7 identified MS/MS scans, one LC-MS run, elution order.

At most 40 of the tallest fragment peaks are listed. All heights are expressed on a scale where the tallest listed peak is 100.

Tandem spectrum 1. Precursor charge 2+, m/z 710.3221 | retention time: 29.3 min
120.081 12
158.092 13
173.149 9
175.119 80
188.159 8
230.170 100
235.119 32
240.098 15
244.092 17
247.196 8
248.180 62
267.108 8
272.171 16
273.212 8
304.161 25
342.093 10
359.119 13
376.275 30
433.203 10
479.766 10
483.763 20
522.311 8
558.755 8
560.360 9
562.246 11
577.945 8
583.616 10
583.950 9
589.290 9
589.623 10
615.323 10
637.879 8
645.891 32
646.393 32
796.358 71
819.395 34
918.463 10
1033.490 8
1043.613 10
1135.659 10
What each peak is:
mz,ion
175.119,y1
819.395,y8
240.098,b2-H2O
158.092,y1-NH3
918.463,y9
1033.490,y10
Proposed sequence: (ac)-TNEDVGTNSVADR (prob. 90%)
Modifications: acetylation on the N-terminus
Chemical formula: C55H90N18O26
Calculated monoisotopic mass: 1418.6274 Da
Species: Drosophila melanogaster
Neutral mass: 1418.630 Da

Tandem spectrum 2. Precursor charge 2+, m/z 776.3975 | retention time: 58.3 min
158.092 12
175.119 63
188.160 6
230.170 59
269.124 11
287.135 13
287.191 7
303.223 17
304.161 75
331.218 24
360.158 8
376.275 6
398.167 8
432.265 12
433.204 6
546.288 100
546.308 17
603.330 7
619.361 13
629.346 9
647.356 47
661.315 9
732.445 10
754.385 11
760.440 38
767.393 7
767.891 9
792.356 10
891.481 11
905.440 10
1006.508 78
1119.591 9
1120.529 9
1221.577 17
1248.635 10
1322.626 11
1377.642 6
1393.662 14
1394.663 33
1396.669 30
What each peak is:
mz,ion
546.288,y4
1006.508,b7
304.161,y2
175.119,y1
230.170,intact tag
647.356,b4
760.440,b5
331.218,b1
303.223,a1
1221.577,y10
546.308,b3
619.361,a4
287.135,y2-NH3
432.265,b2
158.092,y1-NH3
891.481,b6
732.445,a5
905.440,y7
1248.635,b9
792.356,y6
767.891,prec-NH3++
629.346,b4-H2O
1120.529,y9
1119.591,b8
661.315,y5
360.158,int(LMD)
767.393,prec-H2O++
433.204,y3
Proposed sequence: (tmt)-TTNTLMDLEER (prob. 99%)
Modifications: a TMT 6/10/11-plex tag on the N-terminus
Chemical formula: C61[13C]4H111N16[15N]O24S
Calculated monoisotopic mass: 1550.7813 Da
Species: Drosophila melanogaster
Neutral mass: 1550.780 Da

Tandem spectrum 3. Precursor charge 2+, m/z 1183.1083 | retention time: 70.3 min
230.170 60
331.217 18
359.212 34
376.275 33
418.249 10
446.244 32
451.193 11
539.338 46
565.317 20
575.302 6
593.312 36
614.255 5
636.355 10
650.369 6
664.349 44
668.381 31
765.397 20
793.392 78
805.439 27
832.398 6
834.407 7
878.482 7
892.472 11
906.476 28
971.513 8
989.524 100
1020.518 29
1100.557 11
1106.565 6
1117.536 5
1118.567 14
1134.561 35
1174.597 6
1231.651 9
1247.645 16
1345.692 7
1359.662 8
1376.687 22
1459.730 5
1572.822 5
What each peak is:
mz,ion
989.524,y6
793.392,b5
230.170,intact tag
539.338,y2
664.349,b4
593.312,b3
1134.561,b8
359.212,b1
376.275,y1
446.244,b2
668.381,y3
1020.518,b7
906.476,b6
805.439,y4
1376.687,b10
765.397,a5
565.317,a3
331.217,a1
1247.645,b9
1118.567,y7
892.472,y5
1100.557,y7-H2O
451.193,int(EPSH)
418.249,a2
636.355,a4
1231.651,y8
971.513,y6-H2O
1359.662,b10-NH3
878.482,a6
1345.692,y9
1174.597,prec-NH3++
1106.565,a8
575.302,b3-H2O
650.369,y3-H2O
1459.730,y10
1117.536,b8-NH3
1572.822,y11
614.255,int(PSHEY)
Proposed sequence: (tmt)-ESFAELNNLEPSHEYK(tmt) (prob. 99%)
Modifications: a TMT 6/10/11-plex tag on the N-terminus and a TMT 6/10/11-plex tag on K16
Chemical formula: C100[13C]8H163N23[15N]2O34
Calculated monoisotopic mass: 2364.2003 Da
Species: Drosophila melanogaster
Neutral mass: 2364.202 Da

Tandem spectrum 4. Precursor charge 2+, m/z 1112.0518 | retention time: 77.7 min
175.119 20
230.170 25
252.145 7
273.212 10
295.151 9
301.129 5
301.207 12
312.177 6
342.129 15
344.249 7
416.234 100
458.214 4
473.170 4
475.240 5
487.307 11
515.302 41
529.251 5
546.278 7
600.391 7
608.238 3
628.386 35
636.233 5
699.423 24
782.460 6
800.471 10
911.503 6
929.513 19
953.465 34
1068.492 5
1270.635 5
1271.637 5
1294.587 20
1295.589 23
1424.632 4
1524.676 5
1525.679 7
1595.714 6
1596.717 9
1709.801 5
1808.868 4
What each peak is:
mz,ion
416.234,b2
515.302,b3
628.386,b4
953.465,y7
230.170,intact tag
699.423,b5
1295.589,y10 isotope
175.119,y1
1294.587,y10
929.513,b7
342.129,int(PED)
301.207,b1
487.307,a3
800.471,b6
273.212,a1
295.151,y2-NH3
1596.717,y13 isotope
1525.679,y12 isotope
600.391,a4
546.278,y4
312.177,y2
782.460,b6-H2O
1595.714,y13
911.503,b7-H2O
301.129,int(YH)
1068.492,y8
636.233,int(PEDMY)
1271.637,b10 isotope
1524.676,y12
1270.635,b10
529.251,y4-NH3
475.240,y3
458.214,y3-NH3
473.170,int(PEDM)
Proposed sequence: (tmt)-ADVLATEPEDMYIAYHR (prob. 99%)
Modifications: a TMT 6/10/11-plex tag on the N-terminus
Chemical formula: C96[13C]4H152N23[15N]O31S
Calculated monoisotopic mass: 2222.0881 Da
Neutral mass: 2222.089 Da

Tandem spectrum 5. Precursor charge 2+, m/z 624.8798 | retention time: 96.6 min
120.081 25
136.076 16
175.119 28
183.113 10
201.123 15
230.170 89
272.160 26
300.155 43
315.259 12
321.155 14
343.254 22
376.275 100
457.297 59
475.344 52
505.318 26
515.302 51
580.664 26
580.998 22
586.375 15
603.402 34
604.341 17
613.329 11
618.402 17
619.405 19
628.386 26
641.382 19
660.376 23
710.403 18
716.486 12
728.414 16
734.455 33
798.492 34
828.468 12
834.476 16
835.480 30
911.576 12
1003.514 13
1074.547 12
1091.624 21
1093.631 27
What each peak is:
mz,ion
230.170,intact tag
515.302,b3
798.492,b6
734.455,y6
175.119,y1
628.386,b4
604.341,y5-NH3
136.076,immonium Y
321.155,y2-NH3
911.576,b7
Proposed sequence: (tmt)-GLDIIGLYR (prob. 98%)
Modifications: a TMT 6/10/11-plex tag on the N-terminus
Chemical formula: C55[13C]4H98N13[15N]O15
Calculated monoisotopic mass: 1247.7441 Da
Neutral mass: 1247.745 Da

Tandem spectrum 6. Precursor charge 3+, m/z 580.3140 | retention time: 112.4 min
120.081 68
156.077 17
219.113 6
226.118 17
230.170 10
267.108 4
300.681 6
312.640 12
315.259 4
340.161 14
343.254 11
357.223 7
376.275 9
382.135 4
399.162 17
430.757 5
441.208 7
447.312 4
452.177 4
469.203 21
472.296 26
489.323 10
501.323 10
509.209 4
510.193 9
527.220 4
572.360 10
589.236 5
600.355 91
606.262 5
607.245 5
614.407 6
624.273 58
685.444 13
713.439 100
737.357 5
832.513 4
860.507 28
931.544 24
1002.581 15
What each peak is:
mz,ion
713.439,b4
600.355,b3
120.081,immonium F
624.273,y5
860.507,b5
472.296,b2
931.544,b6
469.203,int(PQNE)
226.118,int(PQ)
399.162,y3
156.077,y1
1002.581,b7
340.161,int(PQN)
685.444,a4
312.640,y5++
343.254,b1
230.170,intact tag
572.360,a3
510.193,y4-NH3
219.113,int(FA)
607.245,y5-NH3
606.262,y5-H2O
737.357,y6
267.108,y2-H2O
832.513,a5
509.209,y4-H2O
315.259,a1
527.220,y4
382.135,y3-NH3
Proposed sequence: (tmt)-LEQLFAALPQNEH (prob. 99%)
Modifications: a TMT 6/10/11-plex tag on the N-terminus
Chemical formula: C76[13C]4H124N19[15N]O23
Calculated monoisotopic mass: 1737.9253 Da
Neutral mass: 1737.920 Da

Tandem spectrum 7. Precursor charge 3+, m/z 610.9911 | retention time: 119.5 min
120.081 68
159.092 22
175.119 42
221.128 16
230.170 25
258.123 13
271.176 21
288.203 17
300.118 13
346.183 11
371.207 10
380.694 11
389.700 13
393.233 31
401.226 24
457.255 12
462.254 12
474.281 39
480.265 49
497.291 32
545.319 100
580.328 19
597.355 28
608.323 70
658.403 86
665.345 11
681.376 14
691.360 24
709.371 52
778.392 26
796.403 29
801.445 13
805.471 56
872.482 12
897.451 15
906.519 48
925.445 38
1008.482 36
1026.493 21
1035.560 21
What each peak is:
mz,ion
545.319,y4
658.403,y5
608.323,b3
120.081,immonium F
805.471,y6
709.371,b4
480.265,b2
906.519,y7
175.119,y1
474.281,y3
925.445,b6
1008.482,b7-H2O
393.233,b1
796.403,b5
778.392,b5-H2O
230.170,intact tag
691.360,b4-H2O
159.092,immonium W
1035.560,y8
271.176,y2-NH3
1026.493,b7
580.328,a3
288.203,y2
897.451,a6
681.376,a4
258.123,int(AW)
457.255,y3-NH3
462.254,b2-H2O
371.207,int(LAW)
Proposed sequence: (tmt)-YSQTSETFLAWLR (prob. 99%)
Modifications: a TMT 6/10/11-plex tag on the N-terminus
Chemical formula: C82[13C]4H128N19[15N]O24
Calculated monoisotopic mass: 1829.9515 Da
Species: Drosophila melanogaster
Neutral mass: 1829.951 Da

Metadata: Source organism: Drosophila melanogaster. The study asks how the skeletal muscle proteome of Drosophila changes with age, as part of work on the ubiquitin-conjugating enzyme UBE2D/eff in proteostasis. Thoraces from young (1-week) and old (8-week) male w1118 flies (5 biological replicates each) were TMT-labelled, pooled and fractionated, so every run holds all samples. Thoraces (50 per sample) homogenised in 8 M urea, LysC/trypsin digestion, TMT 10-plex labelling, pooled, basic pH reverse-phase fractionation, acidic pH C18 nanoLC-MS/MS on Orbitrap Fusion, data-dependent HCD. Enzymatic digestion was performed using trypsin. Run on Orbitrap Fusion, fragmented with HCD.